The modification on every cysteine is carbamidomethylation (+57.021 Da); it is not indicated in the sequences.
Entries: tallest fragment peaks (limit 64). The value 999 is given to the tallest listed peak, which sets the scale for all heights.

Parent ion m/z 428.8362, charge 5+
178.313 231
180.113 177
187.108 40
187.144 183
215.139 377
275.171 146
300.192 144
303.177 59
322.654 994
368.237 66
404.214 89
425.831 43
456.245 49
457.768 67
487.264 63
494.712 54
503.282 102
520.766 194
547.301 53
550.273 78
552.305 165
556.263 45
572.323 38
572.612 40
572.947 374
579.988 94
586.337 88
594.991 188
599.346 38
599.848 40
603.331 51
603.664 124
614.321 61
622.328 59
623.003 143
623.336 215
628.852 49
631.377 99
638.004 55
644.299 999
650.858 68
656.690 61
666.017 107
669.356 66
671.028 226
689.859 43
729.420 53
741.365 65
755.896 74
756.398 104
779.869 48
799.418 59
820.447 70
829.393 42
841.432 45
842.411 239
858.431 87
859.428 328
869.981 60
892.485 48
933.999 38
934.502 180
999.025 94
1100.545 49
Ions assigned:
c2: 275.171
c3: 404.214
c8^2: 457.768
z4: 487.264
y4: 503.282
z9^2: 550.273
y14^3: 552.305
z15^3: 579.988
c10^2: 586.337
c15^3: 594.991
z10^2: 614.321
y10^2: 622.328
z16^3: 623.003
z16^3 13C: 623.336
c5: 631.377
c16^3: 638.004
c11^2: 650.858
z17^3: 666.017
c17^3: 671.028
z13^2: 755.896
z13^2 13C: 756.398
z16^2: 933.999
z9+H: 1100.545
Proposed peptide: KEEVKSPVKEEEKPQEVK
Estimated confidence: 0.99
Modifications: none
Precursor error: +1.1 ppm
Bonds covered: 13 of 17
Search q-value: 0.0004
Protein match: Neurofilament heavy polypeptide (NEFH, P12036)
Location: 817-834
Residues whose order the peaks leave open: S6-V8, E12-P14

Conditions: Taxonomy: Homo sapiens. Proteins were cut into peptides with trypsin. The spectra come from Orbitrap Fusion Lumos, and fragmentation was by EThcD.